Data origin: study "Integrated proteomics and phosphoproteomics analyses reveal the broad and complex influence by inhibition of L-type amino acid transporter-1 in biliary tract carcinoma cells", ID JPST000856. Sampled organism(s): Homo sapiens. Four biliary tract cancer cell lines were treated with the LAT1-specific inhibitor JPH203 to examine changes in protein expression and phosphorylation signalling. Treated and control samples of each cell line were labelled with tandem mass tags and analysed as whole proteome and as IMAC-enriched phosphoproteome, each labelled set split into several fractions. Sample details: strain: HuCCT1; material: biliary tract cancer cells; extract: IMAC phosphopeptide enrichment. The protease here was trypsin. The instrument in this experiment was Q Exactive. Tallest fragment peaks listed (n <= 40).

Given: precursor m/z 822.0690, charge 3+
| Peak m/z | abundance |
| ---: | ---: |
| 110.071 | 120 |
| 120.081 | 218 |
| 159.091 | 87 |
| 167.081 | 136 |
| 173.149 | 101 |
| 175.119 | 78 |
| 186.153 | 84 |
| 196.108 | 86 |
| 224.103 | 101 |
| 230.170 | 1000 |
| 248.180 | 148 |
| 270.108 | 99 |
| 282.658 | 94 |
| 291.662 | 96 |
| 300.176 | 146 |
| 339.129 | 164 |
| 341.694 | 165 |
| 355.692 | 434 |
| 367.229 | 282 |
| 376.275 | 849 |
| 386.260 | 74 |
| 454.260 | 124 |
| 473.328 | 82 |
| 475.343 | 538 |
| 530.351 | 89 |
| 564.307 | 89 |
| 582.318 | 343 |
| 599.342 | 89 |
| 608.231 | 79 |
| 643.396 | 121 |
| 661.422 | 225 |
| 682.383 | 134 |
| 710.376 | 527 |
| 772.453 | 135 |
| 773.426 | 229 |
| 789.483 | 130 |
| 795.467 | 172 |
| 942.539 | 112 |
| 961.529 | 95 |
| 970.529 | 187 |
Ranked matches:
#1 [TMT6plex]-HSQQLFPDGS[Phospho]PGDQWVK[TMT6plex] | 90%
Modified residues: a TMT 6/10/11-plex tag on the N-terminus, phosphorylation on S10 and a TMT 6/10/11-plex tag on K17 | Mass error: -5.6 ppm | From protein: m7GpppN-mRNA hydrolase (DCP2, Q8IU60) | Taxon: Homo sapiens | Measured neutral mass: 2463.185 Da | Residues the ladder does not order: L5-F6, P7-P11, G12-D13
What each peak is: y1 at 376.275; y2 at 475.343; y3 at 661.422; y4 at 789.483; y6 at 961.529; b1 at 367.229; b2 at 454.260; b3 at 582.318; b3++ at 291.662; b4 at 710.376; b4++ at 355.692; b6 at 970.529; y4-NH3 at 772.453; b3-H2O at 564.307; b3-H2O++ at 282.658; a4 at 682.383; a6 at 942.539; internal-PDG at 270.108; H immonium at 110.071; F immonium at 120.081; W immonium at 159.091; tag ion at 230.170